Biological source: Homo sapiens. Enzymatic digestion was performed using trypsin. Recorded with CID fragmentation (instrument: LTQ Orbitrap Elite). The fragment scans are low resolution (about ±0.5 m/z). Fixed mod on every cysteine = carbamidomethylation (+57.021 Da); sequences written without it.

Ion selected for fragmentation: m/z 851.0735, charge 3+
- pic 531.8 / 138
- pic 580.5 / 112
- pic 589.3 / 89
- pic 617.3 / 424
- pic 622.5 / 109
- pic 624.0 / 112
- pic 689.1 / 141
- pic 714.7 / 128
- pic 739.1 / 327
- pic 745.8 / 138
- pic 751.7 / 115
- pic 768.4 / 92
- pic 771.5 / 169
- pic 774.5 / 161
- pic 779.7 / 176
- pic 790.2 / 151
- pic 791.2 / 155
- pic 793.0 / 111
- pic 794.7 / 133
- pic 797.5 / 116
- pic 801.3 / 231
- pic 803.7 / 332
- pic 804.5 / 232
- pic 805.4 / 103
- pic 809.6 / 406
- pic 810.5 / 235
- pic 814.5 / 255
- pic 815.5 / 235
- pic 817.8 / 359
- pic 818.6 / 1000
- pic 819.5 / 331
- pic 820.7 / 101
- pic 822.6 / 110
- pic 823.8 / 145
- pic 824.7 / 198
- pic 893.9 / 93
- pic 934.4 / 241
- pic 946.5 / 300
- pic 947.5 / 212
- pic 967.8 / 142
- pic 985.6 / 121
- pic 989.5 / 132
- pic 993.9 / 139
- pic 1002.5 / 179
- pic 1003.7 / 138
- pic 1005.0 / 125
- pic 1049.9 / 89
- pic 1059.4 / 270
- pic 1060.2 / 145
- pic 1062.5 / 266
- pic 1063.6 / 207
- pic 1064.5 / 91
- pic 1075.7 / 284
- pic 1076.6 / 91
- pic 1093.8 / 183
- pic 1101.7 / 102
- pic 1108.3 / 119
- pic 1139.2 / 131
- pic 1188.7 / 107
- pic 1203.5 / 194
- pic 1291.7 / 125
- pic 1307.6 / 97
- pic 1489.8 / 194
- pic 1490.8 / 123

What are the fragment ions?
y8 at 946.5, y11 +TDE at 1291.7, y13 +PT at 1489.8, y13++ at 745.8, y14++ +K at 809.6, b4 at 617.3, b7 +PGY at 934.4, b8 +K at 1062.5, b8++ at 531.8, b9++ +P at 580.5, b12++ +TTD at 739.1, b13++ +E at 803.7, b17++ at 1002.5, b18++ +I at 1059.4, b19++ +C at 1139.2, b20++ +Q at 1203.5, y8 iso1 at 947.5, b8 iso1 at 1063.6, y13 iso1 at 1490.8

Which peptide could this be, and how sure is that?
YRCHPGYKPTTDEPTTVICQK
Probability: 99%

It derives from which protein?
C4b-binding protein alpha chain (C4BPA, P04003), residues 330 to 350.

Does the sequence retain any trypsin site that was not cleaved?
Yes; the enzyme missed 1, after R2.

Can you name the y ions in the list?
y8, y11, y13 and y14.

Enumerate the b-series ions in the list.
b4, b7, b8, b9, b12, b13, b17, b18, b19 and b20.